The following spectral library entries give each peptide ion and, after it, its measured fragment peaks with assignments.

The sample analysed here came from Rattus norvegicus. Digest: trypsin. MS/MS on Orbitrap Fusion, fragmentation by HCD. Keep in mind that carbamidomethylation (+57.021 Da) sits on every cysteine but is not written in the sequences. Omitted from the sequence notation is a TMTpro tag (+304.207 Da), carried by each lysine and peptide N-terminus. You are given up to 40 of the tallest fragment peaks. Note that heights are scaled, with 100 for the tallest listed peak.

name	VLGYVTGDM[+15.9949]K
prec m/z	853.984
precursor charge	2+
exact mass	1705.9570
m/e | height | annotation
173.501 | 16 | 
175.119 | 10 | 
230.170 | 50 | 
232.177 | 10 | 
233.180 | 17 | 
276.216 | 10 | 
305.214 | 62 | tag ion
348.257 | 12 | 
376.288 | 53 | a1
388.288 | 17 | 
404.283 | 100 | b1
440.283 | 13 | 
451.320 | 62 | y1
468.278 | 13 | 
517.367 | 40 | b2
534.357 | 41 | y2-CH4SO
544.283 | 16 | 
565.363 | 15 | 
574.388 | 32 | b3
598.355 | 11 | y2
642.344 | 18 | 
678.447 | 17 | 
706.405 | 17 | y4-CH4SO
709.456 | 28 | a4
737.451 | 39 | b4
793.474 | 11 | 
807.453 | 31 | y5-CH4SO
818.457 | 18 | 
821.986 | 71 | prec-CH4SO++
836.519 | 25 | b5
871.451 | 10 | y5
906.521 | 15 | y6-CH4SO
937.568 | 12 | b6
1109.614 | 20 | b8
1126.606 | 17 | y8-CH4SO
1239.690 | 16 | y9-CH4SO
1481.827 | 12 | 
1482.828 | 15 | 
1485.841 | 17 | 
1487.846 | 21 | 
P(correct): 99%

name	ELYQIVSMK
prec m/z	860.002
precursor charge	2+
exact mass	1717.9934
m/e | height | annotation
120.081 | 17 | 
136.076 | 17 | imm. Y
173.500 | 40 | 
175.119 | 16 | 
230.170 | 47 | 
232.177 | 11 | 
233.180 | 18 | 
278.182 | 11 | 
305.214 | 52 | tag ion
323.225 | 11 | 
363.235 | 39 | 
388.288 | 16 | 
404.282 | 11 | 
406.262 | 13 | a1
414.278 | 10 | 
418.298 | 14 | 
434.257 | 55 | b1
442.273 | 44 | 
451.319 | 100 | y1
460.724 | 14 | 
518.325 | 10 | 
519.346 | 11 | a2
534.804 | 30 | 
535.305 | 34 | 
538.352 | 26 | 
547.341 | 45 | b2
548.372 | 14 | 
555.357 | 19 | 
562.351 | 15 | 
579.378 | 23 | 
582.360 | 17 | y2
638.398 | 13 | 
669.392 | 38 | y3
704.404 | 10 | 
710.404 | 23 | b3
768.460 | 26 | y4
838.462 | 59 | b4
881.543 | 11 | y5
951.546 | 37 | b5
1050.614 | 21 | b6
P(correct): 99%

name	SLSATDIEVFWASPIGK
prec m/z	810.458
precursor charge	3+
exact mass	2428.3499
m/e | height | annotation
120.081 | 47 | imm. F
136.076 | 34 | 
159.092 | 28 | imm. W
173.498 | 53 | 
173.502 | 44 | 
175.119 | 31 | 
183.149 | 16 | 
199.108 | 12 | 
201.123 | 12 | 
213.123 | 43 | 
230.170 | 57 | 
233.180 | 13 | 
252.134 | 13 | 
305.214 | 38 | tag ion
313.114 | 23 | 
323.225 | 48 | 
331.125 | 28 | 
348.256 | 13 | 
373.722 | 15 | 
388.288 | 17 | 
391.208 | 13 | 
404.282 | 14 | 
418.298 | 21 | 
430.193 | 27 | 
451.320 | 100 | y1
496.783 | 14 | 
505.330 | 14 | b2
508.341 | 35 | y2
548.372 | 13 | 
655.887 | 48 | 
710.379 | 32 | 
718.478 | 21 | y4
775.452 | 18 | 
805.510 | 13 | y5
818.937 | 16 | 
854.978 | 15 | 
874.519 | 13 | 
879.473 | 47 | b6
1121.601 | 19 | b8
1220.669 | 12 | b9
P(correct): 99%

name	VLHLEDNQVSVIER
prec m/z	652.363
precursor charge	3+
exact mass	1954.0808
m/e | height | annotation
120.081 | 10 | 
173.499 | 19 | 
175.119 | 29 | y1
223.155 | 5 | LH-CO internal
230.170 | 10 | 
233.180 | 5 | 
243.134 | 6 | LE internal
251.150 | 9 | LH internal
305.214 | 16 | tag ion
313.719 | 12 | 
323.225 | 14 | 
327.716 | 62 | b3++
376.288 | 8 | a1
384.258 | 11 | b4++
388.287 | 5 | 
404.282 | 41 | b1
417.245 | 5 | y3
448.779 | 12 | b5++
451.319 | 20 | 
506.293 | 14 | b6++
516.363 | 5 | 
517.366 | 100 | b2
558.356 | 5 | 
563.314 | 12 | b7++
571.827 | 6 | 
603.345 | 24 | y5
609.386 | 5 | 
626.430 | 7 | a3
627.343 | 10 | b8++
654.424 | 20 | b3
702.413 | 18 | y6
813.444 | 5 | y7-NH3
830.472 | 6 | y7
944.514 | 16 | y8
981.532 | 7 | 
1059.540 | 13 | y9
1148.636 | 5 | 
1171.562 | 5 | y10-NH3
1188.583 | 17 | y10
1301.667 | 11 | y11
P(correct): 90%

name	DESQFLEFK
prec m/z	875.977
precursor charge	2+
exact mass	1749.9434
m/e | height | annotation
120.081 | 11 | imm. F
173.149 | 7 | 
173.498 | 11 | 
230.170 | 59 | 
232.177 | 15 | 
233.180 | 31 | 
305.214 | 47 | tag ion
322.241 | 8 | 
323.225 | 8 | 
376.288 | 8 | 
388.288 | 16 | 
404.282 | 14 | 
420.241 | 63 | b1
451.320 | 100 | y1
521.289 | 17 | a2
549.284 | 43 | b2
598.388 | 73 | y2
636.315 | 24 | b3
653.342 | 14 | 
709.419 | 11 | y3-H2O
727.430 | 49 | y3
736.380 | 24 | a4
746.363 | 8 | b4-H2O
764.374 | 84 | b4
840.515 | 30 | y4
883.448 | 28 | a5
911.442 | 81 | b5
987.582 | 23 | y5
996.531 | 10 | a6
1024.526 | 52 | b6
1115.640 | 8 | y6
1153.569 | 61 | b7
1202.672 | 11 | y7
1300.637 | 18 | b8
1331.718 | 10 | y8
1589.816 | 10 | 
1590.814 | 33 | 
1593.822 | 18 | 
1594.826 | 20 | 
1595.832 | 25 | 
P(correct): 99%